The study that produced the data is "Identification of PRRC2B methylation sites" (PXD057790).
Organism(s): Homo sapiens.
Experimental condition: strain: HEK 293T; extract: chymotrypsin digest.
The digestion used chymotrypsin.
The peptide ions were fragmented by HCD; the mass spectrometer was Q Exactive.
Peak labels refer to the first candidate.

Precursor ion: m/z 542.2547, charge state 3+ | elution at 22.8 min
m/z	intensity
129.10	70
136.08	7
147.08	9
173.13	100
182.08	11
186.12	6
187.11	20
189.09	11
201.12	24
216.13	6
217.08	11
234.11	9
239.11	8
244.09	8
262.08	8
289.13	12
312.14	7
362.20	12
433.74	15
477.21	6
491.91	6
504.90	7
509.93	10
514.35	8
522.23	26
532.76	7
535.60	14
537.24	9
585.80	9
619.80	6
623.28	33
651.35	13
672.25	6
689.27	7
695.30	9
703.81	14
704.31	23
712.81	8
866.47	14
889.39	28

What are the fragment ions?
147.08 y_1 +Q, 234.11 y_2 +S, 362.20 y_3 +K, 522.23 y_4 +C(+57.02), 623.28 y_5 +T, 312.14 y_5++, 712.81 y_12++, 201.12 b_2 +SL, 889.39 b_8, 217.08 y_2-NH3, 703.81 y_12-H2O++, 704.31 y_12-NH3++, 173.13 a_2, 216.13 KS internal, 244.09 QD internal, 262.08 TC(+57.02) internal, 289.13 C(+57.02)K internal, 477.21 TC(+57.02)KS internal

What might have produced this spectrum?
SLQDKSDDLTC(+57.02)KSQ
Confidence: confident, 99%

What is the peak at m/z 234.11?
The ion y_2 accounts for m/z 234.11: the last 2 residues (SQ), charge 1+.

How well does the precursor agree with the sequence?
m/z calculated: 542.2543. Resulting error: +0.8 ppm.